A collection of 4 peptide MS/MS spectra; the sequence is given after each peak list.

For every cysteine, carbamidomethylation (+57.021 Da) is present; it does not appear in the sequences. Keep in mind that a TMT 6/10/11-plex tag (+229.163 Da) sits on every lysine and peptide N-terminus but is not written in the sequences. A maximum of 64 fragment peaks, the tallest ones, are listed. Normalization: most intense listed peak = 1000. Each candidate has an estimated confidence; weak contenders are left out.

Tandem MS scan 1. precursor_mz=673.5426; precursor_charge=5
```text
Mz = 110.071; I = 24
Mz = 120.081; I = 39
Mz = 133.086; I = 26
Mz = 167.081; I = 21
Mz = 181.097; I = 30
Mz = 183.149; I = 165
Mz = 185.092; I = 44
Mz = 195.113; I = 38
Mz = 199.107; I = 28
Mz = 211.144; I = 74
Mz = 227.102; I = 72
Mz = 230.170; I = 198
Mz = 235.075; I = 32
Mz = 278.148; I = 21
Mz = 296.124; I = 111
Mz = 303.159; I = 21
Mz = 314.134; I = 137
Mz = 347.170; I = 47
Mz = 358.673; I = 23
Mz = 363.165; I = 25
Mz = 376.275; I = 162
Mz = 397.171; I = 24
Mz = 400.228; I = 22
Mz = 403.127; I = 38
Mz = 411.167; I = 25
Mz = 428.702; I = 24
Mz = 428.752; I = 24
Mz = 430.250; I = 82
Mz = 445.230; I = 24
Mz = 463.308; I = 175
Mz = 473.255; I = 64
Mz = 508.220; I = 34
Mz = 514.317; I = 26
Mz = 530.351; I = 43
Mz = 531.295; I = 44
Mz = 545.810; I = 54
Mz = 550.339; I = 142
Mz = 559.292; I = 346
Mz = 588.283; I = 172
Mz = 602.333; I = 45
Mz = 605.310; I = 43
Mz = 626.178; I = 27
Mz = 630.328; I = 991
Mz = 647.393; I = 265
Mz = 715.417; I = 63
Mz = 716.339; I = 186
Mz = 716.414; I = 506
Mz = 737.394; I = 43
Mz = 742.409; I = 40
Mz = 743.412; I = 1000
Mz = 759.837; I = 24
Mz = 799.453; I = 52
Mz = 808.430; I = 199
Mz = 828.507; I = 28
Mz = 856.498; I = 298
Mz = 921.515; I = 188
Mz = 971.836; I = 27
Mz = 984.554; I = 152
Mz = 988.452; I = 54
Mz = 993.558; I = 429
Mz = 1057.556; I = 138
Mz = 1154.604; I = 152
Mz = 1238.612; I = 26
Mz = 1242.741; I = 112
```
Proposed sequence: EAEALLQSM[Oxidation]GLTPESPIVPPPM[Oxidation]S[Phospho]PSSK
P(correct): 0.99
Formula: C138[13C]8H242N31[15N]2O50PS2
Protein: Isoform 2B of Cytoplasmic dynein 1 intermediate chain 2 (DYNC1I2, Q13409-2)
Taxon: Homo sapiens
Ions assigned:
```text
Mz = 110.071; I = 24; ann = ?
Mz = 120.081; I = 39; ann = ?
Mz = 133.086; I = 26; ann = ?
Mz = 167.081; I = 21; ann = internal-SP-H2O
Mz = 181.097; I = 30; ann = internal-TP-H2O
Mz = 183.149; I = 165; ann = internal-PI-CO
Mz = 185.092; I = 44; ann = internal-SP
Mz = 195.113; I = 38; ann = internal-PP
Mz = 199.107; I = 28; ann = internal-TP
Mz = 211.144; I = 74; ann = internal-PI
Mz = 227.102; I = 72; ann = internal-PE
Mz = 230.170; I = 198; ann = cleaved tag
Mz = 235.075; I = 32; ann = internal-SM[Oxidation]
Mz = 278.148; I = 21; ann = ?
Mz = 296.124; I = 111; ann = internal-PES-H2O
Mz = 303.159; I = 21; ann = ?
Mz = 314.134; I = 137; ann = internal-PES
Mz = 347.170; I = 47; ann = ?
Mz = 358.673; I = 23; ann = ?
Mz = 363.165; I = 25; ann = ?
Mz = 376.275; I = 162; ann = y1
Mz = 397.171; I = 24; ann = ?
Mz = 400.228; I = 22; ann = ?
Mz = 403.127; I = 38; ann = ?
Mz = 411.167; I = 25; ann = ?
Mz = 428.702; I = 24; ann = ?
Mz = 428.752; I = 24; ann = ?
Mz = 430.250; I = 82; ann = b2
Mz = 445.230; I = 24; ann = ?
Mz = 463.308; I = 175; ann = y2
Mz = 473.255; I = 64; ann = ?
Mz = 508.220; I = 34; ann = ?
Mz = 514.317; I = 26; ann = ?
Mz = 530.351; I = 43; ann = ?
Mz = 531.295; I = 44; ann = a3
Mz = 545.810; I = 54; ann = ?
Mz = 550.339; I = 142; ann = y3
Mz = 559.292; I = 346; ann = b3
Mz = 588.283; I = 172; ann = ?
Mz = 602.333; I = 45; ann = a4
Mz = 605.310; I = 43; ann = ?
Mz = 626.178; I = 27; ann = ?
Mz = 630.328; I = 991; ann = b4
Mz = 647.393; I = 265; ann = y4
Mz = 715.417; I = 63; ann = a5
Mz = 716.339; I = 186; ann = ?
Mz = 716.414; I = 506; ann = y5-H3PO4
Mz = 737.394; I = 43; ann = ?
Mz = 742.409; I = 40; ann = ?
Mz = 743.412; I = 1000; ann = b5
Mz = 759.837; I = 24; ann = ?
Mz = 799.453; I = 52; ann = ?
Mz = 808.430; I = 199; ann = ?
Mz = 828.507; I = 28; ann = a6
Mz = 856.498; I = 298; ann = b6
Mz = 921.515; I = 188; ann = ?
Mz = 971.836; I = 27; ann = ?
Mz = 984.554; I = 152; ann = b7
Mz = 988.452; I = 54; ann = ?
Mz = 993.558; I = 429; ann = ?
Mz = 1057.556; I = 138; ann = y8-H3PO4
Mz = 1154.604; I = 152; ann = y9-H3PO4
Mz = 1238.612; I = 26; ann = ?
Mz = 1242.741; I = 112; ann = ?
```

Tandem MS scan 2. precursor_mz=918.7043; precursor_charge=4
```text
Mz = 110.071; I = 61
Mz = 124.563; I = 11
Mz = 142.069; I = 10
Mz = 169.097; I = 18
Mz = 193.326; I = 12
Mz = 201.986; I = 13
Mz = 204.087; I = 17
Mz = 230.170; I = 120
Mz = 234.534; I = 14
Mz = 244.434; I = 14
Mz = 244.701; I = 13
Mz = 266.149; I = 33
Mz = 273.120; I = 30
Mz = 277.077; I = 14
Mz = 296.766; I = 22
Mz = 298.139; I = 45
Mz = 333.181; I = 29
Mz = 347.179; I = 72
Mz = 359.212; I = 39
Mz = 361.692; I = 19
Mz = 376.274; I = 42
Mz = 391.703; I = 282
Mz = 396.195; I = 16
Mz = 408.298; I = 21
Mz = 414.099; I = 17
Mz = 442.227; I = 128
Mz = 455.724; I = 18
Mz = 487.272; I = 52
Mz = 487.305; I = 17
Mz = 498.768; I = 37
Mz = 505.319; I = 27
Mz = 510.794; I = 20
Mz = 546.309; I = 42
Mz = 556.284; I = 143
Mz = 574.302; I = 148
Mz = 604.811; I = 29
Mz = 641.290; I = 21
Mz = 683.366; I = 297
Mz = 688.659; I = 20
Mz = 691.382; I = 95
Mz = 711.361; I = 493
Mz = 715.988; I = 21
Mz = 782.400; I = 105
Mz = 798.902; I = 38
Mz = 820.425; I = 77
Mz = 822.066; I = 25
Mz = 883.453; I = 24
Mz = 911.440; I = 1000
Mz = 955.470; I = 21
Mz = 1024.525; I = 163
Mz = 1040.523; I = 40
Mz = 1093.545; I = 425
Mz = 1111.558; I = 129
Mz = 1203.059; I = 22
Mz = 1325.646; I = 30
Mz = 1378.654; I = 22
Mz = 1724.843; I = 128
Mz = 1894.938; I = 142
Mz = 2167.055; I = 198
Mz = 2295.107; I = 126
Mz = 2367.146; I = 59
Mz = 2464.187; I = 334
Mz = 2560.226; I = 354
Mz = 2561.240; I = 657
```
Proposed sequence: EQSHAEISPPAESGQAVEECKEEGEEK
P(correct): 0.99
Formula: C145[13C]12H250N37[15N]3O58S
Protein: A-kinase anchor protein 12 (AKAP12, Q02952)
Taxon: Homo sapiens
Ions assigned:
```text
Mz = 110.071; I = 61; ann = immonium H
Mz = 124.563; I = 11; ann = ?
Mz = 142.069; I = 10; ann = ?
Mz = 169.097; I = 18; ann = internal-PA
Mz = 193.326; I = 12; ann = ?
Mz = 201.986; I = 13; ann = ?
Mz = 204.087; I = 17; ann = ?
Mz = 230.170; I = 120; ann = cleaved tag
Mz = 234.534; I = 14; ann = ?
Mz = 244.434; I = 14; ann = ?
Mz = 244.701; I = 13; ann = ?
Mz = 266.149; I = 33; ann = internal-PPA
Mz = 273.120; I = 30; ann = internal-SGQ
Mz = 277.077; I = 14; ann = ?
Mz = 296.766; I = 22; ann = ?
Mz = 298.139; I = 45; ann = internal-PAE
Mz = 333.181; I = 29; ann = ?
Mz = 347.179; I = 72; ann = b4-H2O²⁺
Mz = 359.212; I = 39; ann = b1
Mz = 361.692; I = 19; ann = ?
Mz = 376.274; I = 42; ann = y1
Mz = 391.703; I = 282; ann = b5²⁺
Mz = 396.195; I = 16; ann = ?
Mz = 408.298; I = 21; ann = ?
Mz = 414.099; I = 17; ann = ?
Mz = 442.227; I = 128; ann = ?
Mz = 455.724; I = 18; ann = ?
Mz = 487.272; I = 52; ann = b2
Mz = 487.305; I = 17; ann = y2-H2O
Mz = 498.768; I = 37; ann = ?
Mz = 505.319; I = 27; ann = y2
Mz = 510.794; I = 20; ann = ?
Mz = 546.309; I = 42; ann = a3
Mz = 556.284; I = 143; ann = b8²⁺
Mz = 574.302; I = 148; ann = b3
Mz = 604.811; I = 29; ann = b9²⁺
Mz = 641.290; I = 21; ann = ?
Mz = 683.366; I = 297; ann = a4
Mz = 688.659; I = 20; ann = ?
Mz = 691.382; I = 95; ann = y4
Mz = 711.361; I = 493; ann = b4
Mz = 715.988; I = 21; ann = ?
Mz = 782.400; I = 105; ann = b5
Mz = 798.902; I = 38; ann = ?
Mz = 820.425; I = 77; ann = y5
Mz = 822.066; I = 25; ann = y18³⁺
Mz = 883.453; I = 24; ann = ?
Mz = 911.440; I = 1000; ann = b6
Mz = 955.470; I = 21; ann = ?
Mz = 1024.525; I = 163; ann = b7
Mz = 1040.523; I = 40; ann = y14²⁺
Mz = 1093.545; I = 425; ann = b8-H2O
Mz = 1111.558; I = 129; ann = b8
Mz = 1203.059; I = 22; ann = ?
Mz = 1325.646; I = 30; ann = ?
Mz = 1378.654; I = 22; ann = ?
Mz = 1724.843; I = 128; ann = y10
Mz = 1894.938; I = 142; ann = y12
Mz = 2167.055; I = 198; ann = y15
Mz = 2295.107; I = 126; ann = ?
Mz = 2367.146; I = 59; ann = y17
Mz = 2464.187; I = 334; ann = y18
Mz = 2560.226; I = 354; ann = ?
Mz = 2561.240; I = 657; ann = y19
```

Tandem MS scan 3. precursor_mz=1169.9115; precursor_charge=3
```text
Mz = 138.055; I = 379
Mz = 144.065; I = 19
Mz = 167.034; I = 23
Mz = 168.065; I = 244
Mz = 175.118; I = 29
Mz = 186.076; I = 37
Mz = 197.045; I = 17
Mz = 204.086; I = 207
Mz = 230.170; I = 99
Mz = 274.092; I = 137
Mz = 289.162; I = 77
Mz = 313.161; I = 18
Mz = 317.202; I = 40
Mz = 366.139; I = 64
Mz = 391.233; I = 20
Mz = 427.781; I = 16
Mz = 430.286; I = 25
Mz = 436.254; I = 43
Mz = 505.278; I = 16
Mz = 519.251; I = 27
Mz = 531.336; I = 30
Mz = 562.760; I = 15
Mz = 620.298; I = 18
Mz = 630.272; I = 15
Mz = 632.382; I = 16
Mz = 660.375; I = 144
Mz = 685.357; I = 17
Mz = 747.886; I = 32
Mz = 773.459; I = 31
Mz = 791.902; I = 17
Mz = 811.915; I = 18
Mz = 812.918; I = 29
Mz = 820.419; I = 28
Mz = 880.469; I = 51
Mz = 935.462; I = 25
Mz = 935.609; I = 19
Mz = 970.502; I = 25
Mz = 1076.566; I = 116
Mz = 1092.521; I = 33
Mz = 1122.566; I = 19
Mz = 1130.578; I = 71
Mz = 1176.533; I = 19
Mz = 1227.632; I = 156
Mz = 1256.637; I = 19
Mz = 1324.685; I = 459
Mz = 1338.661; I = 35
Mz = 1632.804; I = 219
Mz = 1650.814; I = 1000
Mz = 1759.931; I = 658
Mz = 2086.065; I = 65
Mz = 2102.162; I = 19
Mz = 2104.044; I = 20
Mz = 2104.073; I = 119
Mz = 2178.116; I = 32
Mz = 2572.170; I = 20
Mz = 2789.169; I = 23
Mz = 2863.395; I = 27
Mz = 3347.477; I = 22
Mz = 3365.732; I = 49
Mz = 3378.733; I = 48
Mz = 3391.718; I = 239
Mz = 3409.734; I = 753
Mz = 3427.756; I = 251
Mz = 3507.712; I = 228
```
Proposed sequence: SLTEISTDFDRSS[Phospho]PPLQPPPVNSLTTENR
P(correct): 0.95
Formula: C145[13C]4H241N39[15N]O55P
Protein: Ubiquitin carboxyl-terminal hydrolase CYLD (CYLD, Q9NQC7)
Taxon: Homo sapiens
Ions assigned:
```text
Mz = 138.055; I = 379; ann = ?
Mz = 144.065; I = 19; ann = ?
Mz = 167.034; I = 23; ann = ?
Mz = 168.065; I = 244; ann = ?
Mz = 175.118; I = 29; ann = y1
Mz = 186.076; I = 37; ann = ?
Mz = 197.045; I = 17; ann = ?
Mz = 204.086; I = 207; ann = ?
Mz = 230.170; I = 99; ann = cleaved tag
Mz = 274.092; I = 137; ann = ?
Mz = 289.162; I = 77; ann = y2
Mz = 313.161; I = 18; ann = ?
Mz = 317.202; I = 40; ann = b1
Mz = 366.139; I = 64; ann = ?
Mz = 391.233; I = 20; ann = internal-PPPV
Mz = 427.781; I = 16; ann = ?
Mz = 430.286; I = 25; ann = b2
Mz = 436.254; I = 43; ann = internal-PPLQ
Mz = 505.278; I = 16; ann = internal-PPPVN
Mz = 519.251; I = 27; ann = y4
Mz = 531.336; I = 30; ann = b3
Mz = 562.760; I = 15; ann = ?
Mz = 620.298; I = 18; ann = y5
Mz = 630.272; I = 15; ann = ?
Mz = 632.382; I = 16; ann = a4
Mz = 660.375; I = 144; ann = b4
Mz = 685.357; I = 17; ann = ?
Mz = 747.886; I = 32; ann = b11²⁺
Mz = 773.459; I = 31; ann = b5
Mz = 791.902; I = 17; ann = ?
Mz = 811.915; I = 18; ann = ?
Mz = 812.918; I = 29; ann = ?
Mz = 820.419; I = 28; ann = y7
Mz = 880.469; I = 51; ann = y16²⁺
Mz = 935.462; I = 25; ann = ?
Mz = 935.609; I = 19; ann = ?
Mz = 970.502; I = 25; ann = ?
Mz = 1076.566; I = 116; ann = b8
Mz = 1092.521; I = 33; ann = b17²⁺
Mz = 1122.566; I = 19; ann = ?
Mz = 1130.578; I = 71; ann = y10
Mz = 1176.533; I = 19; ann = ?
Mz = 1227.632; I = 156; ann = y11
Mz = 1256.637; I = 19; ann = ?
Mz = 1324.685; I = 459; ann = y12
Mz = 1338.661; I = 35; ann = b10
Mz = 1632.804; I = 219; ann = ?
Mz = 1650.814; I = 1000; ann = b13-H3PO4
Mz = 1759.931; I = 658; ann = y16
Mz = 2086.065; I = 65; ann = b17-H3PO4
Mz = 2102.162; I = 19; ann = ?
Mz = 2104.044; I = 20; ann = ?
Mz = 2104.073; I = 119; ann = ?
Mz = 2178.116; I = 32; ann = ?
Mz = 2572.170; I = 20; ann = ?
Mz = 2789.169; I = 23; ann = ?
Mz = 2863.395; I = 27; ann = ?
Mz = 3347.477; I = 22; ann = ?
Mz = 3365.732; I = 49; ann = ?
Mz = 3378.733; I = 48; ann = ?
Mz = 3391.718; I = 239; ann = ?
Mz = 3409.734; I = 753; ann = ?
Mz = 3427.756; I = 251; ann = ?
Mz = 3507.712; I = 228; ann = precursor
```

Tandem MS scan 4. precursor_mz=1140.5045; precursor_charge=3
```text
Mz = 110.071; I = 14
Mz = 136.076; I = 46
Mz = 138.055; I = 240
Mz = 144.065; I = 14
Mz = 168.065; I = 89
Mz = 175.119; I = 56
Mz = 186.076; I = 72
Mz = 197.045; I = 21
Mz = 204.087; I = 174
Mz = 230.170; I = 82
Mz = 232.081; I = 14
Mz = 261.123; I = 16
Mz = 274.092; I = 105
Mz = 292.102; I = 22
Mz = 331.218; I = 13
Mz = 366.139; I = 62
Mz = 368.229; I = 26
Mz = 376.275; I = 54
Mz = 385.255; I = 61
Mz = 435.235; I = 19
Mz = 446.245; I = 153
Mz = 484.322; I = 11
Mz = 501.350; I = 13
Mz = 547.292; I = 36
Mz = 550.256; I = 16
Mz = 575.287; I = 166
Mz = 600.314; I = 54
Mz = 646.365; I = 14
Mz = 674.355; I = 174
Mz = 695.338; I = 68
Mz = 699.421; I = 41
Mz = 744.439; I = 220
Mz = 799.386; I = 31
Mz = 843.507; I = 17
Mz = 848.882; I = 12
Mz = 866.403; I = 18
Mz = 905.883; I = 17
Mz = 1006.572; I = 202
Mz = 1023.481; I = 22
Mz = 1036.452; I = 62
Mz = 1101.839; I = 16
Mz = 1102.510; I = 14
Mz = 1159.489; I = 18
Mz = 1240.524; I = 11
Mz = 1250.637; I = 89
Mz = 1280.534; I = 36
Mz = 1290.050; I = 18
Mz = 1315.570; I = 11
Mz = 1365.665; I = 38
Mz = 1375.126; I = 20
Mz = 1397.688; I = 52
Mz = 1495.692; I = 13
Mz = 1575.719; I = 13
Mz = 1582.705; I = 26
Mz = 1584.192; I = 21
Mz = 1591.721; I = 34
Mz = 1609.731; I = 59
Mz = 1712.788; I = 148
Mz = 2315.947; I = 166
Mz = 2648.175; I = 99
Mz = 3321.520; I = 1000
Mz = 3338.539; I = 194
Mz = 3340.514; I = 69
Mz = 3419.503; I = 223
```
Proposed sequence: TDEVPAGGSRS[Phospho]EAEDEDDEDYVPYVPLR
P(correct): 0.90
Competing matches: TDEVPAGGS[Phospho]RSEAEDEDDEDYVPYVPLR (confidence 0.05)
Too few site-determining ions to place the modification firmly.
Formula: C139[13C]4H217N35[15N]O59P
Protein: Probable ATP-dependent RNA helicase DDX41 (DDX41, Q9UJV9)
Taxon: Homo sapiens
Ions assigned for the first candidate:
```text
Mz = 110.071; I = 14; ann = ?
Mz = 136.076; I = 46; ann = immonium Y
Mz = 138.055; I = 240; ann = ?
Mz = 144.065; I = 14; ann = ?
Mz = 168.065; I = 89; ann = ?
Mz = 175.119; I = 56; ann = y1
Mz = 186.076; I = 72; ann = ?
Mz = 197.045; I = 21; ann = ?
Mz = 204.087; I = 174; ann = ?
Mz = 230.170; I = 82; ann = cleaved tag
Mz = 232.081; I = 14; ann = ?
Mz = 261.123; I = 16; ann = internal-PY
Mz = 274.092; I = 105; ann = ?
Mz = 292.102; I = 22; ann = ?
Mz = 331.218; I = 13; ann = b1
Mz = 366.139; I = 62; ann = ?
Mz = 368.229; I = 26; ann = y3-NH3
Mz = 376.275; I = 54; ann = ?
Mz = 385.255; I = 61; ann = y3
Mz = 435.235; I = 19; ann = ?
Mz = 446.245; I = 153; ann = b2
Mz = 484.322; I = 11; ann = y4
Mz = 501.350; I = 13; ann = ?
Mz = 547.292; I = 36; ann = a3
Mz = 550.256; I = 16; ann = ?
Mz = 575.287; I = 166; ann = b3
Mz = 600.314; I = 54; ann = b10²⁺
Mz = 646.365; I = 14; ann = ?
Mz = 674.355; I = 174; ann = b4
Mz = 695.338; I = 68; ann = ?
Mz = 699.421; I = 41; ann = ?
Mz = 744.439; I = 220; ann = y6
Mz = 799.386; I = 31; ann = b14-H3PO4²⁺
Mz = 843.507; I = 17; ann = y7
Mz = 848.882; I = 12; ann = ?
Mz = 866.403; I = 18; ann = ?
Mz = 905.883; I = 17; ann = b15²⁺
Mz = 1006.572; I = 202; ann = y8
Mz = 1023.481; I = 22; ann = ?
Mz = 1036.452; I = 62; ann = b18-H3PO4²⁺
Mz = 1101.839; I = 16; ann = ?
Mz = 1102.510; I = 14; ann = ?
Mz = 1159.489; I = 18; ann = ?
Mz = 1240.524; I = 11; ann = ?
Mz = 1250.637; I = 89; ann = y10
Mz = 1280.534; I = 36; ann = y22-H2O²⁺
Mz = 1290.050; I = 18; ann = ?
Mz = 1315.570; I = 11; ann = ?
Mz = 1365.665; I = 38; ann = y11
Mz = 1375.126; I = 20; ann = ?
Mz = 1397.688; I = 52; ann = b12-H3PO4
Mz = 1495.692; I = 13; ann = ?
Mz = 1575.719; I = 13; ann = ?
Mz = 1582.705; I = 26; ann = ?
Mz = 1584.192; I = 21; ann = ?
Mz = 1591.721; I = 34; ann = y13-H2O
Mz = 1609.731; I = 59; ann = y13
Mz = 1712.788; I = 148; ann = b15-H3PO4
Mz = 2315.947; I = 166; ann = b20-H3PO4
Mz = 2648.175; I = 99; ann = y24-H3PO4
Mz = 3321.520; I = 1000; ann = ?
Mz = 3338.539; I = 194; ann = ?
Mz = 3340.514; I = 69; ann = ?
Mz = 3419.503; I = 223; ann = precursor
```

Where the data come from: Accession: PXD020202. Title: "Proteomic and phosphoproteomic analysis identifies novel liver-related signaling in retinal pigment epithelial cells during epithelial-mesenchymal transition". Sample: Homo sapiens. Protein digestion was performed with trypsin. Instrument used: Q Exactive. Processing: isotope clusters collapsed and converted to charge 1; other peaks left as measured.